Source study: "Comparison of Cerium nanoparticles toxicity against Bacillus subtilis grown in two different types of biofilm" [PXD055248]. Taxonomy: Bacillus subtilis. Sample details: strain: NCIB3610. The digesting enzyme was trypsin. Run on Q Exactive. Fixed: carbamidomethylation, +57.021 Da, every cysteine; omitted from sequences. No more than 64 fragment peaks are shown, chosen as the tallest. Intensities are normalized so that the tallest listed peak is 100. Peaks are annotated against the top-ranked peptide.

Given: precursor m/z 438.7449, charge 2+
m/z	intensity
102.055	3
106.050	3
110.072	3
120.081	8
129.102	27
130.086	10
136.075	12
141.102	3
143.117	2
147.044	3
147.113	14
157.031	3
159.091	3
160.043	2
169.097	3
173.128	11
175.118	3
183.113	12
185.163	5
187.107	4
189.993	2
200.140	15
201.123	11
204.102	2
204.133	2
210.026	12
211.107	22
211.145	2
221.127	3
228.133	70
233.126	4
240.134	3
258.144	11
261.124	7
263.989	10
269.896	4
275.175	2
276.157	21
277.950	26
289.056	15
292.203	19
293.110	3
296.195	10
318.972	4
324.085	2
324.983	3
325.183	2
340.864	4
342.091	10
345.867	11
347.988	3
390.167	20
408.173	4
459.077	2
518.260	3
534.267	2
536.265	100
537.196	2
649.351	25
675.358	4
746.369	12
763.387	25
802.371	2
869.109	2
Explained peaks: y(1) +K = 147.11, y(2) +E = 276.16, y(4) +PY = 536.27, y(5) +I = 649.35, y(5)++ = 325.18, y(6) +N = 763.39, b(2) +IN = 228.13, y(1)-H2O = 129.10, y(1)-NH3 = 130.09, y(2)-H2O = 258.14, y(4)-H2O = 518.26, y(6)-NH3 = 746.37, b(2)-NH3 = 211.11, a(2) = 200.14, int. IP = 211.15, int. PY-CO = 233.13, int. PY = 261.12, int. YE = 293.11, Imm-E = 102.06, Imm-Y = 136.08
Interpretation: INIPYEK
Chance of being right: 98%
PTMs: none
Calculated mass: 875.4753 Da
Share of listed intensity explained: 60%
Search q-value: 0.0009
Protein's organism: Bacillus subtilis
Neutral mass: 875.475 Da